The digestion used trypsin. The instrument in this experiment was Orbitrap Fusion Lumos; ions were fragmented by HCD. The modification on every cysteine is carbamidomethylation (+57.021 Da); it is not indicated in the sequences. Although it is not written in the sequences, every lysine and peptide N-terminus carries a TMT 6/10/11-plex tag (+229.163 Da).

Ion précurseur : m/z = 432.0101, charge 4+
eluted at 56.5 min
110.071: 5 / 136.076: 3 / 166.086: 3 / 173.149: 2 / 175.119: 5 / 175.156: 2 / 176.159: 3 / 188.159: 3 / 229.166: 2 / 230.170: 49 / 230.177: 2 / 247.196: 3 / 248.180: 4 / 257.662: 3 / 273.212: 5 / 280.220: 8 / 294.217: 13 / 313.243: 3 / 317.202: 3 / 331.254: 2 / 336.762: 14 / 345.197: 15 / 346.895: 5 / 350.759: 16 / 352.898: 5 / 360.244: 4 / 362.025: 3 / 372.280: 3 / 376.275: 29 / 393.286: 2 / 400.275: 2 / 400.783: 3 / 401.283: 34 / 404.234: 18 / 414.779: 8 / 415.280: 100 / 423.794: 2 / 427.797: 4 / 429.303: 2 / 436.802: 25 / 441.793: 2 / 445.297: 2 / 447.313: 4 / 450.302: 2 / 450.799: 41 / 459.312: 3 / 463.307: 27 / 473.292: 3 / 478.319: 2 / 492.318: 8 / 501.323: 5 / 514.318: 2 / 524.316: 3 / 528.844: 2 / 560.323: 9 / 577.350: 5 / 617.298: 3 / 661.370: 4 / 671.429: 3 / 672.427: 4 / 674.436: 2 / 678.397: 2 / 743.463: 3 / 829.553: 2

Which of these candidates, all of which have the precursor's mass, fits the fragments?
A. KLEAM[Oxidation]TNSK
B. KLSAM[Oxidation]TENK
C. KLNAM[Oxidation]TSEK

Answer: A (KLEAM[Oxidation]TNSK).

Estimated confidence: firm
Peak identities: 230.170 cleaved tag | 294.217 b1^2 | 350.759 b2^2 | 376.275 y1 | 415.280 b3^2 | 441.793 b4-18^2 | 445.297 y2-18 | 450.799 b4^2 | 463.307 y2 | 524.316 b5^2 | 560.323 y3-17 | 577.350 y3 | 661.370 y4-17 | 678.397 y4 | 829.553 b3